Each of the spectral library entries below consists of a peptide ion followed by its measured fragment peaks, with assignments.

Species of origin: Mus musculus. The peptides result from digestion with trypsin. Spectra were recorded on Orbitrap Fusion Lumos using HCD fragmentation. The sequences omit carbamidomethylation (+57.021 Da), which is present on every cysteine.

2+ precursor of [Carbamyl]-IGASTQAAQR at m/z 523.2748
120.080	3	?
129.102	15	a(1)
136.076	3	?
147.113	2	?
152.070	2	?
157.097	6	b(1)
171.113	3	?
173.128	3	?
175.119	5	y(1)
178.053	3	?
178.262	5	?
185.165	19	?
196.060	3	?
198.076	3	?
210.025	4	?
213.160	12	?
214.118	14	b(2)
244.183	2	?
244.213	100	?
261.156	4	?
267.116	6	?
270.183	3	?
285.155	4	b(3)
310.104	4	?
311.107	5	?
312.119	4	?
347.114	2	?
410.174	4	?
445.249	3	y(4)
501.776	2	?
560.767	2	?
573.309	3	y(5)
668.406	2	?
674.358	5	y(6)
684.347	4	?
725.370	2	?
761.390	15	y(7)
781.485	2	?
884.325	2	?
889.448	20	y(9)
Est. probability: 0.85